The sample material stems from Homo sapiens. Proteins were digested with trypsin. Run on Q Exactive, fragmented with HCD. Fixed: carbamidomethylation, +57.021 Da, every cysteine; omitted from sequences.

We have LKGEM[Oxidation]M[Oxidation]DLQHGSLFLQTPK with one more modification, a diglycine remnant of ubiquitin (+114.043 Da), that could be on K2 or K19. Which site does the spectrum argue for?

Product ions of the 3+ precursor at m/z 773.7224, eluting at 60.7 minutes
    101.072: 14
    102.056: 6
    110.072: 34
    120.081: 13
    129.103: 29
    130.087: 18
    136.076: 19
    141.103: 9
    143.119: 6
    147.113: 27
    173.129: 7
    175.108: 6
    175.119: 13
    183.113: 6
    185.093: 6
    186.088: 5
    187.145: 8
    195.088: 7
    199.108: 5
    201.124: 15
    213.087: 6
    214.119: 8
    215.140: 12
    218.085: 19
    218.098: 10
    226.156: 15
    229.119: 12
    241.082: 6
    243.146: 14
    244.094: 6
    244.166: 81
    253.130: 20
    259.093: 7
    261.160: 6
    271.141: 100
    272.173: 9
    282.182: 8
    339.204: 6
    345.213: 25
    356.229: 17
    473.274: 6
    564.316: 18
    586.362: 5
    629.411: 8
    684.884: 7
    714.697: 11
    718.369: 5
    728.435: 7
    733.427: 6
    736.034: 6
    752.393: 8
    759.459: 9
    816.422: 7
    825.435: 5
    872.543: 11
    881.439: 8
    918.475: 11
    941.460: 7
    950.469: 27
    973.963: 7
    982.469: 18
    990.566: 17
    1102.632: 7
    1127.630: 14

Compatible with y1 at 147.113, y2 at 244.166 and y3 at 345.213: K2. Not compatible: K19. Answer: K2 (LK[GG]GEM[Oxidation]M[Oxidation]DLQHGSLFLQTPK).

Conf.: very high, 99%
Peak identities:
  101.072 immonium Q
  102.056 immonium E
  110.072 immonium H
  120.081 immonium F
  129.103 y1-18
  130.087 y1-17
  147.113 y1
  226.156 y2-18
  244.166 y2
  339.204 b2-17
  345.213 y3
  356.229 b2
  473.274 y4
  564.316 y10^2+
  586.362 y5
  684.884 y12^2+
  733.427 y6
  752.393 precursor-64^3+
  950.469 y17-64^2+
  973.963 y17-17^2+
  982.469 y17^2+
  990.566 y9
  1127.630 y10